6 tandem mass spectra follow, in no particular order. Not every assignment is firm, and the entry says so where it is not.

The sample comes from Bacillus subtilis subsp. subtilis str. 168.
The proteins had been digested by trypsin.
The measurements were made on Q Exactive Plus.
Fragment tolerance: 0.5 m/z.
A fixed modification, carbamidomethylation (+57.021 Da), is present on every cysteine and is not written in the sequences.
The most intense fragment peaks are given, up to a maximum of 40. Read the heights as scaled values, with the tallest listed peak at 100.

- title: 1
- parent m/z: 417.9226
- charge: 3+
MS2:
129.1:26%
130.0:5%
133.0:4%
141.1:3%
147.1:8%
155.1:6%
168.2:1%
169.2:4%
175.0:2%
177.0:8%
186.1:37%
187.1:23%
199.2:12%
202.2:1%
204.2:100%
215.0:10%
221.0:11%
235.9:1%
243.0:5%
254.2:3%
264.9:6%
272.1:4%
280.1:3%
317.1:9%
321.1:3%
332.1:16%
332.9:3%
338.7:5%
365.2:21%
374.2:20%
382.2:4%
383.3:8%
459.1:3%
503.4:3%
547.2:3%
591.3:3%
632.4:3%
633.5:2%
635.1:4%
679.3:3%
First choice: unidentified
Precursor neutral mass: 1250.746 Da

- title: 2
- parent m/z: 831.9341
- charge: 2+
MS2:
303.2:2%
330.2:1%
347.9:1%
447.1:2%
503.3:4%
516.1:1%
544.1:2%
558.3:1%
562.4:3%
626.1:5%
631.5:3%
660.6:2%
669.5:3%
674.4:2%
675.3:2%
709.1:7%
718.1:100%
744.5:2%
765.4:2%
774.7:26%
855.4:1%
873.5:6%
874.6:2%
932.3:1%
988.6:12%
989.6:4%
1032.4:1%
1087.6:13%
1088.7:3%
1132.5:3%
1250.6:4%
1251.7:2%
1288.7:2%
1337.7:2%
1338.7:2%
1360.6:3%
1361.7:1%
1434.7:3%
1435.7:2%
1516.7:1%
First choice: no reliable match
Precursor neutral mass: 1661.854 Da

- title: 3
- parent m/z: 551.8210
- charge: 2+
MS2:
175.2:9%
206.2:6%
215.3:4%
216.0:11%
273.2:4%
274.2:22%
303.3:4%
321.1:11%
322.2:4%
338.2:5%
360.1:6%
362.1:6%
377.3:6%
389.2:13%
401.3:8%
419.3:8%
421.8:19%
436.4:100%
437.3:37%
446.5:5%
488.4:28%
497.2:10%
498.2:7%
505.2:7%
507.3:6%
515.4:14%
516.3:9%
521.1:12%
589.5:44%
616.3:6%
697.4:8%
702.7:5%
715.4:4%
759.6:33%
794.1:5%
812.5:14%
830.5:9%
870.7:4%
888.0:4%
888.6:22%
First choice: none found
Precursor neutral mass: 1101.627 Da

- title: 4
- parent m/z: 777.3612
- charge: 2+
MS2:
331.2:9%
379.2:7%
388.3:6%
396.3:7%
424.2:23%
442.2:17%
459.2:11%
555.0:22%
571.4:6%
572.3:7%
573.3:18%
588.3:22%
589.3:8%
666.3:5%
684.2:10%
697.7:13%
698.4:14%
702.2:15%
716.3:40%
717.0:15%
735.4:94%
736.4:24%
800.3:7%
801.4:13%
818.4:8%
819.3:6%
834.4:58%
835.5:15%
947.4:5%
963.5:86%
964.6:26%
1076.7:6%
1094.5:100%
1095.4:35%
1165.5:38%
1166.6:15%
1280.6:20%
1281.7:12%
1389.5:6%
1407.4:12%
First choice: QMASM[+15.9949]TDAALEEIK - 30% or something else - 70%
Precursor neutral mass: 1552.708 Da
Assigned peaks:
1165.5 b11
1166.6 b11 13C
702.2 y6
1407.4 b13
684.2 y6-H2O
331.2 b3
1389.5 b13-H2O
666.3 b6

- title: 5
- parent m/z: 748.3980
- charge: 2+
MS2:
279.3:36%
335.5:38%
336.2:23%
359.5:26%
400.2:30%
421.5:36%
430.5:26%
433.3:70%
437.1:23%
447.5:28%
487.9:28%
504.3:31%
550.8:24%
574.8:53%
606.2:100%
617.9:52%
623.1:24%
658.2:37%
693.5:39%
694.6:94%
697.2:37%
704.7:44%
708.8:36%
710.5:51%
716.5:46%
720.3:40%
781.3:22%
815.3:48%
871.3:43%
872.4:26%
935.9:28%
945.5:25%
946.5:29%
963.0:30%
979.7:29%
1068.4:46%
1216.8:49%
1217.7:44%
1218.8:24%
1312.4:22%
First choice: none found
Precursor neutral mass: 1494.781 Da

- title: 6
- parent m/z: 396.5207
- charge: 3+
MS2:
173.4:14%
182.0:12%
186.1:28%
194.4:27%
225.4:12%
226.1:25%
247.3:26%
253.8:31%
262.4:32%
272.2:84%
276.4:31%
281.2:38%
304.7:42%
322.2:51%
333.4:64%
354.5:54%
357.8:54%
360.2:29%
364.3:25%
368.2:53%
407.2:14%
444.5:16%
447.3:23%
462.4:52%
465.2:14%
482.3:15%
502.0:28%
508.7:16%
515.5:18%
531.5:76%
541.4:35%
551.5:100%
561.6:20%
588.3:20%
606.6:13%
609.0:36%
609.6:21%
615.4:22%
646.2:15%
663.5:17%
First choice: no confident match
Precursor neutral mass: 1186.540 Da